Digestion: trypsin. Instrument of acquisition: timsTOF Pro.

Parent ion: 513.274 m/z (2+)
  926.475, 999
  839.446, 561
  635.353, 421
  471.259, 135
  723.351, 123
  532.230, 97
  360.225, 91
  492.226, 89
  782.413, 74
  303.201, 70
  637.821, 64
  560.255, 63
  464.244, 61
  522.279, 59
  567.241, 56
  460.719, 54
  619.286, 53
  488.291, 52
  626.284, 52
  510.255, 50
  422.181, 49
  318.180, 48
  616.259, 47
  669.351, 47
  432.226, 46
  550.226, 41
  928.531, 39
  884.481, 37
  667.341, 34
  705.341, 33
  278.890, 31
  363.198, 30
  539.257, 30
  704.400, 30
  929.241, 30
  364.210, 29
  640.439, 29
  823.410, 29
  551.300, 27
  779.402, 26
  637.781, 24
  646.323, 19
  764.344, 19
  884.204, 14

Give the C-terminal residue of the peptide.
K, lysine.

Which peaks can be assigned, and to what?
303.201 [y_3 +VGK], 360.225 [y_4 +G], 488.291 [y_5 +Q], 635.353 [y_6 +F], 318.180 [y_6++], 782.413 [y_7 +F], 839.446 [y_8 +G], 926.475 [y_9 +S], 723.351 [b_7], 471.259 [y_5-NH3], 705.341 [b_7-H2O], 432.226 [FQGV internal]

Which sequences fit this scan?
1) VSGFFQGVGK (prob. 0.99)

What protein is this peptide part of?
TonB-linked outer membrane protein, SusC/RagA family (SAMN05444388_102376, A0A1M5J463), residues 942 to 951.

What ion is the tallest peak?
mz=926.475; ion=y_9; description=the last 9 residues (SGFFQGVGK), charge 1+

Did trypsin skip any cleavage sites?
No.

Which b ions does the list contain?
b7.